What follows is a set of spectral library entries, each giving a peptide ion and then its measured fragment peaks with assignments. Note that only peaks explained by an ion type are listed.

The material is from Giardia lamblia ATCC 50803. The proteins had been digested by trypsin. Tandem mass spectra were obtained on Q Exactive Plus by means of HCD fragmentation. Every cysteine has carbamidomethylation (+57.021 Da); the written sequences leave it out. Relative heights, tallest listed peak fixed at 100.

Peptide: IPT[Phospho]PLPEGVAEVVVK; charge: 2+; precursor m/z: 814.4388
1026.583	100% <y10>
392.158	58% <b3>
660.383	50% <y13-H3PO4^2>
1236.723	43% <y12>
294.181	42% <b3-H3PO4>
574.300	36% <a5>
147.113	35% <y1>
246.181	30% <y2>
211.144	29% <b2>
513.795	28% <y10^2>
129.102	25% <y1-H2O>
602.295	21% <b5>
183.149	20% <a2>
1184.561	20% <b11>
345.250	17% <y3>
757.900	16% <y14^2>
130.087	16% <y1-NH3>
279.072	16% <PT[Phospho] internal>
1283.632	13% <b12>
489.210	12% <b4>
1319.753	11% <y13-H3PO4>
984.482	10% <b9>
Confidence in the match: almost certain